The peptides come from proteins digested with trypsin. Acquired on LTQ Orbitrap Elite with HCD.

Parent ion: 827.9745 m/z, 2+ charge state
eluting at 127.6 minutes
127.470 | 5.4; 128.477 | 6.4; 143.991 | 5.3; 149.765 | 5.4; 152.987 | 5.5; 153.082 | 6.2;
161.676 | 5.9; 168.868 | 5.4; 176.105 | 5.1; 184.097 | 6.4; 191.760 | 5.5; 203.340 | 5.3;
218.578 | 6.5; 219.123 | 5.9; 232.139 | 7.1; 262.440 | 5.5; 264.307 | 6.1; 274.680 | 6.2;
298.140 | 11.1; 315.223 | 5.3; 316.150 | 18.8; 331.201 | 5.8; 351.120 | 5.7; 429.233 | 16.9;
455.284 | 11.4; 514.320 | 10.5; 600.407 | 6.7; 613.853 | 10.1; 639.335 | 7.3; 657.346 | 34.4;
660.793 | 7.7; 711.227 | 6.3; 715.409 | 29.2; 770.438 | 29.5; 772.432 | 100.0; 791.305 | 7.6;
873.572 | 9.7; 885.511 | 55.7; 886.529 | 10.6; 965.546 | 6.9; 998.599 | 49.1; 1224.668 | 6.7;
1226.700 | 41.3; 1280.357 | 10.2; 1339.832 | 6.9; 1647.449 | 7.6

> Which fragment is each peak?
ion	m/z
y_2 +GR	232.139
y_7	715.409
y_8 +G	772.432
y_9 +I	885.511
y_10 +L	998.599
y_11 +K[Succinyl]	1226.700
y_11 2+	613.853
b_3 +DSL	316.150
b_4 +I	429.233
b_5 +K[Succinyl]	657.346
b_6 +L	770.438
b_3-H2O	298.140
b_5-H2O	639.335
int LIK[Succinyl]	455.284

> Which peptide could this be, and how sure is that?
DSLIK[Succinyl]LIGPTSVVGR [99%]

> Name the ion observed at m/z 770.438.
Peak m/z 770.438 -> b_6: the first 6 residues (DSLIKL), charge 1+.

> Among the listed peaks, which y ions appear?
y2, y7, y8, y9, y10 and y11.